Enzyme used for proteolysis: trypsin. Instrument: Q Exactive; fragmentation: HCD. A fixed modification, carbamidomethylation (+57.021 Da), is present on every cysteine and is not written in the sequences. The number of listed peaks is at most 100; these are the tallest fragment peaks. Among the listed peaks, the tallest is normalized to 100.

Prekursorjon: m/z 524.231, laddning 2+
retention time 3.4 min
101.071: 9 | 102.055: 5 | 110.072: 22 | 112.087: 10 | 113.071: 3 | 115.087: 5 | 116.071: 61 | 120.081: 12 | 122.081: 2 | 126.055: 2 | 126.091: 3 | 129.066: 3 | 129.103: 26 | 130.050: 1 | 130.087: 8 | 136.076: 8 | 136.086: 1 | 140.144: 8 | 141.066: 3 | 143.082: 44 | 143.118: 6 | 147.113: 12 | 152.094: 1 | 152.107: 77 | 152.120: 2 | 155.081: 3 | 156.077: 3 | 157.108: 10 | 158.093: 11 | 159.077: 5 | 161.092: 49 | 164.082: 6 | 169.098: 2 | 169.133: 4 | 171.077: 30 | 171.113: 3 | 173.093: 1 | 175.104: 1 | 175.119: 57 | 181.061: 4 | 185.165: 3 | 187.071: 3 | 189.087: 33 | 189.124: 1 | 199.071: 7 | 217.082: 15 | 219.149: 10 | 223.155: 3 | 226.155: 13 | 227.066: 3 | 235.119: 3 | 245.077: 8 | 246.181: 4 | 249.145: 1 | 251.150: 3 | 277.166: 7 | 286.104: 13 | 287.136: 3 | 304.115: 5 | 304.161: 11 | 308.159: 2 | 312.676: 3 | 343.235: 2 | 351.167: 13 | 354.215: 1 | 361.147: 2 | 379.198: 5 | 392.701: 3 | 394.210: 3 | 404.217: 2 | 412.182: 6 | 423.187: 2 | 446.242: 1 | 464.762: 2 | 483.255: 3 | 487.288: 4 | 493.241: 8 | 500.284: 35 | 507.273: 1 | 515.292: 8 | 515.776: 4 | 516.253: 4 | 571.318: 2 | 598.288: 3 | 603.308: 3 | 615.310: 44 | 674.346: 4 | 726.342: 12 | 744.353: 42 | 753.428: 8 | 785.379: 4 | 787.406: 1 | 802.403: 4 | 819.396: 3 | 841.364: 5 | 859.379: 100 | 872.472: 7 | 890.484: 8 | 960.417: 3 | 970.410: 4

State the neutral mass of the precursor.
Evaluating 2 × (m/z − 1.00728) gives 1046.447 Da.

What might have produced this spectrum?
STDEDK(cr)ER
ID confidence: secure, 99%

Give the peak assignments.
175.12 = y1, 304.16 = y2, 500.28 = y3, 615.31 = y4, 308.16 = y4^2, 744.35 = y5, 859.38 = y6, 189.09 = b2, 304.12 = b3, 157.11 = y1-18, 158.09 = y1-17, 287.14 = y2-17, 483.26 = y3-17, 598.29 = y4-17, 726.34 = y5-18, 841.36 = y6-18, 171.08 = b2-18, 286.10 = b3-18, 161.09 = a2, 199.07 = internal TD-18, 217.08 = internal TD, 227.07 = internal DE-18, 245.08 = internal DE, 102.06 = Imm-E, 112.09 = Imm-R-17

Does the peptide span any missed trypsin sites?
The peptide contains none.

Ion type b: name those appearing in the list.
b2 and b3.

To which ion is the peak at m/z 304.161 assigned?
The identity of the m/z 304.161 peak is y2: the last 2 residues (ER), charge 1+.